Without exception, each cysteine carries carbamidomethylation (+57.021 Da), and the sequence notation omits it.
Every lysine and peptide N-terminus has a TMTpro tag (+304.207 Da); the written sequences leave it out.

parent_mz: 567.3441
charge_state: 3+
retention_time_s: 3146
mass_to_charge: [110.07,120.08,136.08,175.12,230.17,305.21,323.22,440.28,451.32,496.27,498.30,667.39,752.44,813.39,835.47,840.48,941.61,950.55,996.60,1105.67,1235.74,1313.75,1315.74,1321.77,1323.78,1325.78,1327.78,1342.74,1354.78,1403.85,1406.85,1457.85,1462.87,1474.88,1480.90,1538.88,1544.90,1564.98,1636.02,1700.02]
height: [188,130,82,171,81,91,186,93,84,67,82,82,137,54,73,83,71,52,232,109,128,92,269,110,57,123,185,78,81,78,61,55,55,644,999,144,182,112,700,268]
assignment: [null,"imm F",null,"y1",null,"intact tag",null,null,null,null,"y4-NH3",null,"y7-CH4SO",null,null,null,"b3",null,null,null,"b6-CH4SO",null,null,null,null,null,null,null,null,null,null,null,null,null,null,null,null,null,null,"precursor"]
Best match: FKGPM(ox)NILR
Confidence in the match: good
Competing matches: none
Calculated mass: 1699.0100 Da; Precursor mass error: +0.3 ppm; Intensity explained: 16%; Bonds covered: 2 of 8; Source protein: Gamma-aminobutyric acid receptor subunit alpha-2 (Gabra2, P23576); Residues: 104-112; Organism: Rattus norvegicus; Measured neutral mass: 1699.010 Da; Order taken from the database: F1-G3, P4-L8

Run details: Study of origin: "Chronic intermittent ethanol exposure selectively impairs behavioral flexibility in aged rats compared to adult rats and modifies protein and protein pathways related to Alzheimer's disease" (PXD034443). The sample material stems from Rattus norvegicus. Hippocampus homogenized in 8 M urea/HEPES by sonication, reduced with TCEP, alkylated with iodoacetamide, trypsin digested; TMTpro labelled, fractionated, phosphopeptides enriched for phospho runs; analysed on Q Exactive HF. Sample conditions: material: hippocampus; time: young adult (8 weeks old at start); tmt mix: ethanol gavage and water gavage rats; fraction: 23. enzyme=trypsin. The peptides were measured on Q Exactive HF.